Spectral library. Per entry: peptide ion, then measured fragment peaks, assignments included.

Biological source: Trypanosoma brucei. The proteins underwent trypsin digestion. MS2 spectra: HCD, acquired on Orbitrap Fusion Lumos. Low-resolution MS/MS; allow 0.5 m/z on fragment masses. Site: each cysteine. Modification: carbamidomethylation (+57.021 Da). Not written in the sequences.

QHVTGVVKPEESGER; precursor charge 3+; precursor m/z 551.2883
175.1 : 0.111 y1;
199.2 : 0.063;
220.2 : 0.095;
221.2 : 0.205;
227.2 : 0.069;
228.2 : 0.093;
248.2 : 0.143 b2-H2O;
249.2 : 0.453 b2-NH3;
258.2 : 0.133;
266.2 : 0.071 b2;
329.3 : 0.074;
347.3 : 0.055 b3-H2O;
348.2 : 0.107 b3-NH3;
357.3 : 0.084;
365.3 : 0.065 b3;
402.2 : 0.222 y7++;
402.9 : 0.083;
448.3 : 0.138 y4;
449.3 : 0.079;
466.4 : 0.121 y8++ or b4;
488.3 : 0.055;
505.4 : 0.071 b5-H2O;
506.3 : 0.132 b5-NH3;
545.7 : 0.064;
576.4 : 0.055;
577.3 : 0.246 y5;
578.3 : 0.065 y5 M+1;
604.4 : 0.152 b6-H2O;
605.4 : 0.114;
622.4 : 0.067 b6;
644.6 : 0.128 y12++;
703.4 : 0.066 b7-H2O;
706.4 : 0.175 y6;
707.4 : 0.063 y6 M+1;
803.5 : 1.000 y7;
804.4 : 0.376 y7 M+1;
805.4 : 0.075;
931.5 : 0.145 y8;
932.5 : 0.065 y8 M+1;
1030.6 : 0.078 y9
Probability correct: 99%

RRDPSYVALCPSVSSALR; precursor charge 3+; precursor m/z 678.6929
159.1 : 0.271;
175.2 : 0.413 y1;
178.7 : 0.196;
186.2 : 0.226;
214.8 : 0.667 b3++;
228.2 : 0.268;
246.2 : 0.265;
388.3 : 0.232 b6++;
408.6 : 0.175;
424.1 : 0.272;
437.6 : 0.247;
459.4 : 0.180;
473.5 : 0.612 b8++;
503.3 : 0.208;
516.1 : 0.280;
529.7 : 0.253;
530.4 : 0.220;
533.4 : 0.214 y5;
560.4 : 0.900;
561.3 : 0.324;
564.6 : 0.377;
596.0 : 0.481;
597.1 : 0.177;
610.1 : 0.438 b10++;
633.4 : 0.223;
659.4 : 0.498;
660.4 : 0.357;
661.4 : 0.259;
670.7 : 0.322;
672.8 : 0.175 precursor-H2O+++;
719.5 : 0.204 y7;
816.6 : 1.000 y8;
817.5 : 0.474 y8 M+1;
822.5 : 0.211;
852.5 : 0.234 y16-H2O++;
976.6 : 0.389 y9;
977.5 : 0.216 y9 M+1;
1031.5 : 0.258;
1089.7 : 0.221 y10;
1160.7 : 0.182 y11
Probability correct: 99%

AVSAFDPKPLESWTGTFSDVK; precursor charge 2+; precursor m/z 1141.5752
159.1 : 0.180 imm W;
171.1 : 0.151 b2;
226.2 : 0.698;
240.1 : 0.143 b3-H2O;
246.2 : 0.396 y2;
258.2 : 0.142 b3;
311.2 : 0.283 b4-H2O;
329.2 : 0.153 b4;
341.2 : 0.154;
361.2 : 0.111 y3;
421.2 : 0.278;
448.3 : 0.195 y4;
591.3 : 0.183 b6;
595.3 : 0.173 y5;
734.1 : 0.364 y13++;
753.4 : 0.207 y7;
798.1 : 0.152 y14++;
837.6 : 0.144 y15-H2O++ or y8-NH3;
838.6 : 0.118;
846.7 : 0.572 y15++;
847.3 : 0.264;
854.5 : 0.226 y8;
939.6 : 0.113;
1040.6 : 0.137 y9;
1056.9 : 0.107 y19++;
1097.6 : 0.135;
1127.6 : 0.214 y10;
1128.7 : 0.124 y10 M+1;
1132.9 : 0.137 precursor-H2O++;
1221.7 : 0.135;
1256.7 : 0.160 y11;
1446.8 : 0.215;
1447.8 : 0.149;
1448.8 : 0.172 y13-H2O;
1466.8 : 1.000 y13;
1467.8 : 0.749 y13 M+1;
1468.8 : 0.210;
1691.9 : 0.502 y15;
1693.0 : 0.474 y15 M+1;
1694.0 : 0.167
Probability correct: 99%

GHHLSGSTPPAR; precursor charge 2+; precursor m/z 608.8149
116.1 : 0.213;
129.1 : 0.289;
143.1 : 0.237;
149.1 : 0.229;
161.1 : 0.270;
167.1 : 0.186 a2;
175.1 : 0.279 y1;
189.2 : 0.206;
195.1 : 0.371 b2;
221.2 : 0.495;
222.1 : 0.270;
223.2 : 0.302;
225.1 : 0.419;
226.1 : 0.220;
228.1 : 0.203;
239.1 : 0.179;
251.2 : 0.310;
314.2 : 0.652 b3-H2O;
332.2 : 0.332 b3;
357.2 : 0.163;
423.3 : 0.209 y4-NH3;
440.3 : 0.583 y4;
512.0 : 0.483 y10++;
568.3 : 0.165;
585.3 : 0.402;
591.5 : 0.825;
600.5 : 0.160;
685.4 : 0.221 y7;
698.5 : 0.371;
772.5 : 1.000 y8;
773.5 : 0.373 y8 M+1;
856.5 : 0.392;
857.4 : 0.182;
885.6 : 0.708 y9;
886.5 : 0.308 y9 M+1;
971.6 : 0.164 b10;
1022.6 : 0.302 y10;
1023.6 : 0.204 y10 M+1;
1028.6 : 0.402;
1029.6 : 0.246
Probability correct: 99%